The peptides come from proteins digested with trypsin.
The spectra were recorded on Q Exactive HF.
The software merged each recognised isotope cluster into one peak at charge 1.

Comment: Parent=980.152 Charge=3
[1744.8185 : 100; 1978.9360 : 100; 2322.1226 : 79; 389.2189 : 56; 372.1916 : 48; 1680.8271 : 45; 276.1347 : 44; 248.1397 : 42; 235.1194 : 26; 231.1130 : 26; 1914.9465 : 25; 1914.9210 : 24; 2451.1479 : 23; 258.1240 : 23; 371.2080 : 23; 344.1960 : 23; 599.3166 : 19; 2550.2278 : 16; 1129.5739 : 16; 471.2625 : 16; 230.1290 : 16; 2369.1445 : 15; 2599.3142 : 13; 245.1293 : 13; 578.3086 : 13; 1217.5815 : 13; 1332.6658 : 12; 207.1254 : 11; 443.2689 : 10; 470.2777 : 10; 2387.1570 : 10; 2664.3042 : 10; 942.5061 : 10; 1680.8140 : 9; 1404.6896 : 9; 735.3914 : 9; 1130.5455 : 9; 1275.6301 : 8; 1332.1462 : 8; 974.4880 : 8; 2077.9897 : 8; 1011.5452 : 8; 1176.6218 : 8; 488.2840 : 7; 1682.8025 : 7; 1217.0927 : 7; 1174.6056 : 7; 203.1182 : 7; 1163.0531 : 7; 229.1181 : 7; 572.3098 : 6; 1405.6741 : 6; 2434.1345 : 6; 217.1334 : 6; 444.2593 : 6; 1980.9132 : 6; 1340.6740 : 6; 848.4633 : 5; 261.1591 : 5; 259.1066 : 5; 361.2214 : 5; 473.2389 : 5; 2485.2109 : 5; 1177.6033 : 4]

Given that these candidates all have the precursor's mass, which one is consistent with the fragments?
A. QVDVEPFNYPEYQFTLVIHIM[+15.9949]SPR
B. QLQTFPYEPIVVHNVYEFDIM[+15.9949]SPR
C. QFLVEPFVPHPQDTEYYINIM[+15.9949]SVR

Choice C, QFLVEPFVPHPQDTEYYINIM[+15.9949]SVR. Matched b and y ions stand at 2 for A, 3 for B and 18 for C.

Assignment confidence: 0.99
Ion assignments: 361.2214 y3+; 735.3914 y6+; 848.4633 y7+; 1011.5452 y8+; 1174.6056 y9+; 1404.6896 y11+; 1744.8185 y14+; 1978.9360 y16+; 2077.9897 y17+; 2322.1226 y19+; 2451.1479 y20+; 2550.2278 y21+; 1275.6301 y21++; 1332.1462 y22++; 1405.6741 y23++; 276.1347 b2+; 389.2189 b3+; 488.2840 b4+; 344.1960 y3-NH3+; 444.2593 y4-CH4SO+; 1680.8271 y14-CH4SO+; 1914.9465 y16-CH4SO+; 2387.1570 y20-CH4SO+; 2434.1345 y20-NH3+; 1217.0927 y20-H2O++; 1217.5815 y20-NH3++; 2599.3142 y22-CH4SO+; 258.1240 b2-H2O+; 259.1066 b2-NH3+; 371.2080 b3-H2O+; 372.1916 b3-NH3+; 470.2777 b4-H2O+; 471.2625 b4-NH3+; 599.3166 b5-H2O+; 942.5061 b8-H2O+; 1176.6218 b10-H2O+; 1177.6033 b10-NH3+; 248.1397 a2+; 974.4880 parent-NH3+++; 207.1254 internal-PH-CO; 217.1334 internal-PF-CO; 229.1181 internal-VE; 235.1194 internal-PH; 245.1293 internal-PF; 261.1591 internal-FL; 473.2389 internal-VEPF; 578.3086 internal-PFVPH